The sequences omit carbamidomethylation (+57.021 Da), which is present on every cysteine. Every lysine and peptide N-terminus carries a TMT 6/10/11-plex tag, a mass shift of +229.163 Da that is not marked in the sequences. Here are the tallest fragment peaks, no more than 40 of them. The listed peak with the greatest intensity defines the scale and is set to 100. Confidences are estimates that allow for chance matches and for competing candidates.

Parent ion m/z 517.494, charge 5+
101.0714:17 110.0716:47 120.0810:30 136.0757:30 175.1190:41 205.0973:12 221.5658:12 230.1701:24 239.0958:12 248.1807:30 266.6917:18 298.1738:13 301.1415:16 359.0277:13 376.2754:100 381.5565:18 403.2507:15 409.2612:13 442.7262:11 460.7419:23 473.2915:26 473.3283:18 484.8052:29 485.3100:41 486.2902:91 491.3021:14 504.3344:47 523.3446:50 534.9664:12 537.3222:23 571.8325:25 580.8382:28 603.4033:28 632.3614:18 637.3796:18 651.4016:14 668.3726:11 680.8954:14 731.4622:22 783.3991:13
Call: KTEQQSLSNQASTAQFK (0.99)
Calculated monoisotopic mass: 2582.4273 Da; Cleavages seen: 9 of 16; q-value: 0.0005; Order taken from the database: K1-E3, N9-A14
Matched peaks: y1 at 376.2754 | y2 at 523.3446 | F immonium at 120.0810 | b6 2+ at 580.8382 | b4 2+ at 473.2915 | b6-H2O 2+ at 571.8325 | tag ion at 230.1701 | b5 2+ at 537.3222 | b7 2+ at 637.3796 | Q immonium at 101.0714 | b8 2+ at 680.8954 | y3 at 651.4016 | b3 2+ at 409.2612

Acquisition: Organism of origin: Oceanidesulfovibrio marinus. The sample: run type: fraction series; strain: CS1; material: cells. The sample was digested using trypsin. The spectra come from Q Exactive Plus, and fragmentation was by HCD.